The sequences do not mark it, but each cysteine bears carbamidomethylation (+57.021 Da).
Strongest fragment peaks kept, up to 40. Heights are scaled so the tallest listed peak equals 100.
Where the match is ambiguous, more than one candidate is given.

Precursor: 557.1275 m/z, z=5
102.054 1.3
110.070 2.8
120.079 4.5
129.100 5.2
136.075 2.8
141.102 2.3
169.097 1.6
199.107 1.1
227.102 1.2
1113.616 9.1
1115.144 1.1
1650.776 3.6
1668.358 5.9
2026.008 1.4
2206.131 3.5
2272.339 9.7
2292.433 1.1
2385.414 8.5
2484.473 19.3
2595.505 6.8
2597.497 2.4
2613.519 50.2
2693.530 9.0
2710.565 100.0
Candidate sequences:
* APEVLPKPRMRGLLARRLRNHMAV [low]
Ion assignments:
102.054 1.3 Imm-E
110.070 2.8 Imm-H
120.079 4.5 ?
129.100 5.2 ?
136.075 2.8 ?
141.102 2.3 a2
169.097 1.6 b2
199.107 1.1 internal PE-CO
227.102 1.2 internal PE
1113.616 9.1 ?
1115.144 1.1 ?
1650.776 3.6 ?
1668.358 5.9 ?
2026.008 1.4 ?
2206.131 3.5 ?
2272.339 9.7 y19
2292.433 1.1 ?
2385.414 8.5 y20
2484.473 19.3 y21
2595.505 6.8 y22-H2O
2597.497 2.4 ?
2613.519 50.2 y22
2693.530 9.0 y23-NH3
2710.565 100.0 y23

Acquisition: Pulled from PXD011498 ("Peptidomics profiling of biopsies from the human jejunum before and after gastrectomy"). Sampled organism(s): Homo sapiens. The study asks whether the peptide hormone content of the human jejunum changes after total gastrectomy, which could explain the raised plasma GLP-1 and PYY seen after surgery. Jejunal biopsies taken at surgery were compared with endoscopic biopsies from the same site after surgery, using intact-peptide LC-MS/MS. Sample details: material: jejunum biopsy tissue; extract: peptides, guanidine HCl homogenate, acetonitrile precipitation, HLB solid phase extraction, reduced and alkylated. Protease: none. Acquisition instrument: Q Exactive.